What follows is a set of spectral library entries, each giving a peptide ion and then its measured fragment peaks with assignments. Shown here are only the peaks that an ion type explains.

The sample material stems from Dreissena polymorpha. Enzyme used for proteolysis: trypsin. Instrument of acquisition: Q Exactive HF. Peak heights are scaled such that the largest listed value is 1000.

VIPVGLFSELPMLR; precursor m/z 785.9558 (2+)
120.081 Th / 409 = imm(F) | 169.134 Th / 857 = internal-PV-CO | 175.119 Th / 262 = y1 | 185.165 Th / 375 = a2 | 197.128 Th / 323 = internal-PV | 254.150 Th / 500 = internal-PVG |
367.237 Th / 279 = internal-IPVG | 466.306 Th / 42 = b5 | 499.269 Th / 56 = y4-NH3 | 514.301 Th / 70 = internal-PVGLF | 516.296 Th / 304 = y4 | 629.381 Th / 288 = y5 |
679.878 Th / 42 = y12++ | 845.457 Th / 564 = y7 | 992.522 Th / 823 = y8 | 1105.605 Th / 146 = y9 | 1162.627 Th / 1000 = y10 | 1261.701 Th / 197 = y11 |
1358.752 Th / 386 = y12
Reliability: 99%

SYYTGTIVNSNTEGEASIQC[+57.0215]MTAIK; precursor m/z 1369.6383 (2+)
223.108 Th / 335 = a2 | 237.123 Th / 68 = internal-YT-CO | 242.114 Th / 212 = internal-TGT-H2O | 251.102 Th / 366 = b2 | 254.151 Th / 151 = internal-GTI-H2O | 260.125 Th / 137 = internal-TGT |
260.196 Th / 221 = y2 | 265.118 Th / 241 = internal-YT | 272.160 Th / 69 = internal-GTI | 327.204 Th / 111 = internal-IVN | 331.234 Th / 289 = y3 | 371.230 Th / 55 = internal-GTIV |
373.209 Th / 64 = internal-TGTI | 396.156 Th / 144 = b3-H2O | 414.169 Th / 210 = b3 | 423.189 Th / 134 = internal-YTGT | 432.282 Th / 400 = y4 | 497.201 Th / 233 = b4-H2O |
515.214 Th / 136 = b4 | 554.225 Th / 160 = b5-H2O | 563.320 Th / 201 = y5 | 572.232 Th / 62 = b5 | 645.291 Th / 165 = a6 | 655.271 Th / 782 = b6-H2O |
673.280 Th / 224 = b6 | 723.350 Th / 747 = y6 | 768.358 Th / 683 = b7-H2O | 786.357 Th / 159 = b7 | 833.396 Th / 126 = y7-H2O | 834.392 Th / 262 = y7-NH3 |
851.411 Th / 974 = y7 | 867.421 Th / 161 = b8-H2O | 885.427 Th / 143 = b8 | 964.494 Th / 386 = y8 | 1051.521 Th / 752 = y9 | 1086.507 Th / 47 = b10 |
1122.566 Th / 675 = y10 | 1251.601 Th / 216 = y11 | 1290.604 Th / 51 = y12-H2O | 1308.628 Th / 847 = y12 | 1419.640 Th / 47 = y13-H2O | 1437.661 Th / 378 = y13 |
1538.713 Th / 405 = y14 | 1635.738 Th / 57 = y15-NH3 | 1652.762 Th / 341 = y15 | 1721.772 Th / 73 = y16-H2O | 1739.793 Th / 546 = y16 | 1835.815 Th / 73 = y17-H2O |
1836.831 Th / 403 = y17-NH3 | 1853.848 Th / 1000 = y17 | 1935.880 Th / 190 = y18-NH3 | 1952.908 Th / 772 = y18 | 2065.985 Th / 140 = y19 | 2224.072 Th / 68 = y21
Reliability: 99%

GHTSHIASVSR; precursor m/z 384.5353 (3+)
86.097 Th / 1000 = imm(L/I) | 110.072 Th / 359 = imm(H) | 112.087 Th / 34 = imm(R-NH3) | 157.134 Th / 42 = internal-IA-CO | 158.092 Th / 91 = y1-NH3 | 159.113 Th / 43 = internal-SV-CO |
167.093 Th / 177 = a2 | 175.119 Th / 153 = y1 | 185.129 Th / 29 = internal-IA | 187.107 Th / 15 = internal-SV | 195.088 Th / 309 = b2 | 223.155 Th / 74 = internal-HI-CO |
225.098 Th / 54 = internal-SH | 239.114 Th / 37 = internal-HT | 245.125 Th / 149 = y2-NH3 | 251.150 Th / 14 = internal-HI | 251.611 Th / 42 = b5-H2O++ | 260.617 Th / 137 = b5++ |
262.153 Th / 63 = y2 | 278.125 Th / 31 = b3-H2O | 296.135 Th / 66 = b3 | 308.135 Th / 51 = internal-HTS-H2O | 317.159 Th / 16 = b6++ | 326.145 Th / 67 = internal-HTS |
344.192 Th / 36 = y3-NH3 | 361.220 Th / 57 = y3 | 365.156 Th / 49 = b4-H2O | 365.530 Th / 12 = y10+++ | 378.533 Th / 12 = prec-H2O+++ | 428.736 Th / 12 = y8++ |
430.241 Th / 31 = y4-H2O | 431.223 Th / 30 = y4-NH3 | 448.252 Th / 397 = y4 | 463.204 Th / 36 = internal-HTSH | 492.231 Th / 140 = a5 | 501.275 Th / 75 = y5-H2O |
502.213 Th / 196 = b5-H2O | 519.289 Th / 880 = y5 | 520.224 Th / 168 = b5 | 632.372 Th / 216 = y6 | 769.428 Th / 13 = y7
Reliability: 99%